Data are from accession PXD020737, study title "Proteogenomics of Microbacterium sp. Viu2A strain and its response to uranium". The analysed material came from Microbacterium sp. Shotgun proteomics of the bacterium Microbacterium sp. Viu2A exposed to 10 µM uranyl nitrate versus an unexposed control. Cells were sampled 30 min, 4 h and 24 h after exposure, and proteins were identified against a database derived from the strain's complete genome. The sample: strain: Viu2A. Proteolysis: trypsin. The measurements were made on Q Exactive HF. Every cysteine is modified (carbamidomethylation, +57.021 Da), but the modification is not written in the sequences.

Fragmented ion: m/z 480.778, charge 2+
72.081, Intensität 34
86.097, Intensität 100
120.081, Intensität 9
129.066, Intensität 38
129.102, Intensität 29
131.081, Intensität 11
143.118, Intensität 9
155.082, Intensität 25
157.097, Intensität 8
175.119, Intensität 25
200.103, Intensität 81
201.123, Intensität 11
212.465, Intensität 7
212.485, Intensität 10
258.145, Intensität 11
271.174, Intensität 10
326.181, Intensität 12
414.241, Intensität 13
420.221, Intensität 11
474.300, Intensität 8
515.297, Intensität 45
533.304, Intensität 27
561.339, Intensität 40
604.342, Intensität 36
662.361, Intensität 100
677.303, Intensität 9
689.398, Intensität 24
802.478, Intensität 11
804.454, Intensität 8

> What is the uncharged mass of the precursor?
M = (m/z − 1.00728) × 2 = 959.541 Da.

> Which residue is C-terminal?
Residue: arginine (R).

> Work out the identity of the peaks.
y1 175.119 | y4 420.221 | y5 533.304 | y6 604.342 | y8 804.454 | b2 157.097 | b3 258.145 | y5-H2O 515.297 | a2 129.102 | internal VT 201.123 | imm. V 72.081 | imm. L/I 86.097

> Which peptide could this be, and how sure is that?
GVTVALSASR
Assignment confidence: probable

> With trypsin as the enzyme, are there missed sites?
None.

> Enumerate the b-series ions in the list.
b2 and b3.